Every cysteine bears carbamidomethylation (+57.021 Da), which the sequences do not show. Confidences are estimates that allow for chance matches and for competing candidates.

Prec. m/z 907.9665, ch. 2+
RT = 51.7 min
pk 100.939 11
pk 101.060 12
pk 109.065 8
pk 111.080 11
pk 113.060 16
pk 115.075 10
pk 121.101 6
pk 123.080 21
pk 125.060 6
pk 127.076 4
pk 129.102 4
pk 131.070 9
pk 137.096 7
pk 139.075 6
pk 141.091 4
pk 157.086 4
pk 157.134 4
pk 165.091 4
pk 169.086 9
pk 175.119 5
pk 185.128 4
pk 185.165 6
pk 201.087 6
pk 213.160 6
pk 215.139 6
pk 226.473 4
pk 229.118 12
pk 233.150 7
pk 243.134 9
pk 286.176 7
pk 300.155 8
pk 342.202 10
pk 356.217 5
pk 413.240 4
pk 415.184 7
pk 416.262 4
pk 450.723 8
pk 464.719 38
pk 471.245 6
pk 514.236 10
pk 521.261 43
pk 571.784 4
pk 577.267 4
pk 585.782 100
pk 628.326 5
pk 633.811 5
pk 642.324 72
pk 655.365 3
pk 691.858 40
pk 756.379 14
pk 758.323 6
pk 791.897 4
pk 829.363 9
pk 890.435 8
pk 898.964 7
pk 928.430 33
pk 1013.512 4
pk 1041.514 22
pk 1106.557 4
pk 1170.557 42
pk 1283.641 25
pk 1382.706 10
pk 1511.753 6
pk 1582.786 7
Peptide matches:
#1 RGDNAPM(ox)AVIELVEALT [99%]
Mods: oxidation on M7
Calculated monoisotopic mass: 1813.9244 Da
Precursor error: -3.3 ppm
Intensity explained: 76%
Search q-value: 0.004
Organism: Streptomyces albidoflavus
Ions assigned:
| m/z | ion |
|---|---|
| 157.134 | AL-CO internal |
| 185.128 | AL internal |
| 185.165 | VI-CO internal |
| 201.087 | EA internal |
| 213.160 | VI internal |
| 215.139 | y2-H2O |
| 229.118 | VE internal |
| 233.150 | y2 |
| 243.134 | IE internal |
| 286.176 | y3-H2O |
| 300.155 | VEA internal |
| 342.202 | VIE internal |
| 356.217 | IEL internal |
| 413.240 | AVIE internal |
| 415.184 | b8²⁺ |
| 464.719 | b9²⁺ |
| 471.245 | ELVE internal |
| 514.236 | b5 |
| 521.261 | b10²⁺ |
| 577.267 | b11-NH3²⁺ |
| 585.782 | b11²⁺ |
| 633.811 | b12-NH3²⁺ |
| 642.324 | b12²⁺ |
| 691.858 | b13²⁺ |
| 756.379 | b14²⁺ |
| 758.323 | b7 |
| 791.897 | b15²⁺ |
| 829.363 | b8 |
| 898.964 | parent-H2O²⁺ |
| 928.430 | b9 |
| 1013.512 | a10 |
| 1041.514 | b10 |
| 1106.557 | b11-CH4SO |
| 1170.557 | b11 |
| 1283.641 | b12 |
| 1382.706 | b13 |
| 1511.753 | b14 |
| 1582.786 | b15 |

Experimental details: Peptides were produced with trypsin as the protease. Data were collected with HCD fragmentation on Orbitrap Exploris 480.